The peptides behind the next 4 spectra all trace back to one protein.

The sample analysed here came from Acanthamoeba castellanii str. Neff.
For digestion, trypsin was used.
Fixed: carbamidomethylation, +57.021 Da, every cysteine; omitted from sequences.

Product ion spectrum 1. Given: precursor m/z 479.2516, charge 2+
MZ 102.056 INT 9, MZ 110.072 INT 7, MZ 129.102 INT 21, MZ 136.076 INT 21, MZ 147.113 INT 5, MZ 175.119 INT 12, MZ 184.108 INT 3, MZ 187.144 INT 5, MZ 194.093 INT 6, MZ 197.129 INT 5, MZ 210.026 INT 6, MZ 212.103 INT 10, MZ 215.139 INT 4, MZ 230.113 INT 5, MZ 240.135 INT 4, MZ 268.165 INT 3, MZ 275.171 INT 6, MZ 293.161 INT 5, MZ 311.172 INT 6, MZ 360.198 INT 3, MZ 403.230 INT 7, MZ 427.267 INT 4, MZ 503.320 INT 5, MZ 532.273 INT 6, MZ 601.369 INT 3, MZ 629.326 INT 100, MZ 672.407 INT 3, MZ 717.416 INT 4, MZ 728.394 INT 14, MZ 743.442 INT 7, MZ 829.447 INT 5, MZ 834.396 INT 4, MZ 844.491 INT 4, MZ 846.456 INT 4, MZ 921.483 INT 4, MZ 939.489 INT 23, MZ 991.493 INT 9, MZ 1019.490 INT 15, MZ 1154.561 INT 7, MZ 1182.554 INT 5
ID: QTVPEIDR 99%
Fragment assignments: 102.056 -> immonium E, 175.119 -> y1+, 197.129 -> internal-VP, 212.103 -> b2-H2O+, 230.113 -> b2+, 311.172 -> b3-H2O+, 403.230 -> y3+, 532.273 -> y4+, 629.326 -> y5+, 728.394 -> y6+, 829.447 -> y7+

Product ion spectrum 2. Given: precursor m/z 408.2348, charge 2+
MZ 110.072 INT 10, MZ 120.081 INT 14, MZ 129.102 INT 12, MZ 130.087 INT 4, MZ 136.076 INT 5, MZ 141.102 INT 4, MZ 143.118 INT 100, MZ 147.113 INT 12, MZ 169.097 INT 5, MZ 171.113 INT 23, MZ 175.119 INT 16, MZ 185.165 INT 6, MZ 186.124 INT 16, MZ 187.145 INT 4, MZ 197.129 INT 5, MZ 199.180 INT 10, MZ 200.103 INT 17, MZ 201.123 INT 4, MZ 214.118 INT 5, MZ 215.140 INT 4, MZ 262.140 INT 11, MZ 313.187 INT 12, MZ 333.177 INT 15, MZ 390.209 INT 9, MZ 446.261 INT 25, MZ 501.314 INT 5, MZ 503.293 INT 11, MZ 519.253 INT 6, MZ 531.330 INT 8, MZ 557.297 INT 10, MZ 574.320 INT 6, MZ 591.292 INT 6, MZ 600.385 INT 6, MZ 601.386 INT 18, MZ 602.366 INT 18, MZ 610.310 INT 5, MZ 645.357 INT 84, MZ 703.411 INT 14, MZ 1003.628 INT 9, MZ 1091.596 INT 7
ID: GIAQLADK 99%
Fragment assignments: 129.102 -> y1-H2O+, 130.087 -> y1-NH3+, 143.118 -> a2+, 147.113 -> y1+, 171.113 -> b2+, 200.103 -> internal-AQ, 262.140 -> y2+, 313.187 -> internal-IAQ, 333.177 -> y3+, 446.261 -> y4+, 557.297 -> y5-NH3+, 574.320 -> y5+, 645.357 -> y6+

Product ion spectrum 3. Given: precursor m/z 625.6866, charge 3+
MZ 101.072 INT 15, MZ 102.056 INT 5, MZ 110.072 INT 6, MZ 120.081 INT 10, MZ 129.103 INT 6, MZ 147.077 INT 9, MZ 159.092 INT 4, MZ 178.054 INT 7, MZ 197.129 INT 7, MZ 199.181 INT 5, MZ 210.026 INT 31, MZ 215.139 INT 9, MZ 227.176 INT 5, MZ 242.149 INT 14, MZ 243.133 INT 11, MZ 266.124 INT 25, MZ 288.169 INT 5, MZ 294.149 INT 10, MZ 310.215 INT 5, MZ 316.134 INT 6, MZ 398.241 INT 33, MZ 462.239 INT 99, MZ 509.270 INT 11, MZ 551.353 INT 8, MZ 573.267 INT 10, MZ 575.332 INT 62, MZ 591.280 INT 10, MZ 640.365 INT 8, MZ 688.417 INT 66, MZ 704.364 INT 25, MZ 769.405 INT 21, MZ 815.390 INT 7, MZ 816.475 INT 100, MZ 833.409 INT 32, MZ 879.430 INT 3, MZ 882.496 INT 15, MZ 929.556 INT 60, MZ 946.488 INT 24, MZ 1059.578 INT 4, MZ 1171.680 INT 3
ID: HQPVILQLLELEPAM(ox)K 99%
Fragment assignments: 101.072 -> immonium Q, 102.056 -> immonium E, 110.072 -> immonium H, 129.103 -> y1-H2O+, 197.129 -> internal-PV, 199.181 -> internal-IL-CO, 215.139 -> internal-LE-CO, 227.176 -> internal-IL, 242.149 -> internal-LQ, 243.133 -> internal-LE, 266.124 -> b2+, 288.169 -> b5++, 294.149 -> y2+, 310.215 -> internal-PVI, 316.134 -> internal-PAM(ox), 398.241 -> y4-CH4SO+, 462.239 -> b4+, 551.353 -> internal-PVILQ, 573.267 -> y5-H2O+, 575.332 -> b5+, 591.280 -> y5+, 640.365 -> y6-CH4SO+, 688.417 -> b6+, 704.364 -> y6+, 769.405 -> y7-CH4SO+, 815.390 -> y7-H2O+, 816.475 -> b7+, 833.409 -> y7+, 882.496 -> y8-CH4SO+, 929.556 -> b8+, 946.488 -> y8+, 1059.578 -> y9+, 1171.680 -> b10+

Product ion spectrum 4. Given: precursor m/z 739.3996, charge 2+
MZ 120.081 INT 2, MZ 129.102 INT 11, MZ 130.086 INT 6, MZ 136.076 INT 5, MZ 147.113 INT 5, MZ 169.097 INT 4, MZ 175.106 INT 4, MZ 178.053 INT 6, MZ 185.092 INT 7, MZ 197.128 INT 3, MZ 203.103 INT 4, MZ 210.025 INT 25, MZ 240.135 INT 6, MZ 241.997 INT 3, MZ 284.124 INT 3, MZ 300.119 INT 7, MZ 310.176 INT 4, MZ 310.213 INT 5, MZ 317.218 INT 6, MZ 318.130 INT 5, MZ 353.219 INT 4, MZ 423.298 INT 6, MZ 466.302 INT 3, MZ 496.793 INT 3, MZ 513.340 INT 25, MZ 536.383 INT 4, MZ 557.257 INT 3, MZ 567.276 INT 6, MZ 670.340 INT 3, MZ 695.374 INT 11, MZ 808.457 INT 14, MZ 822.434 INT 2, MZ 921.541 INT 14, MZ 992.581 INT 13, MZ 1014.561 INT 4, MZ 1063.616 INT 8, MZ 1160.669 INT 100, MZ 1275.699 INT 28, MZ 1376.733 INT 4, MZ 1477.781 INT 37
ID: TTDPAALLKEQYK 99%
Fragment assignments: 129.102 -> y1-H2O+, 130.086 -> y1-NH3+, 136.076 -> immonium Y, 147.113 -> y1+, 169.097 -> internal-PA, 175.106 -> a2+, 185.092 -> b2-H2O+, 203.103 -> b2+, 240.135 -> internal-PAA, 284.124 -> internal-DPA, 300.119 -> b3-H2O+, 310.176 -> y2+, 318.130 -> b3+, 353.219 -> internal-PAAL, 466.302 -> internal-PAALL, 496.793 -> y8++, 557.257 -> b6+, 567.276 -> y4+, 670.340 -> b7+, 695.374 -> y5+, 808.457 -> y6+, 921.541 -> y7+, 992.581 -> y8+, 1063.616 -> y9+, 1160.669 -> y10+, 1275.699 -> y11+, 1376.733 -> y12+

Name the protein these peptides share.
malate dehydrogenase (ACA1_152960, L8HFT9).

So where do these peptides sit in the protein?
QTVPEIDR (74-81), HQPVILQLLELEPAMK (139-154), GIAQLADK (232-239), TTDPAALLKEQYK (400-412).

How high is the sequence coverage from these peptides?
The coverage comes to 45 of 416 residues, or 11%.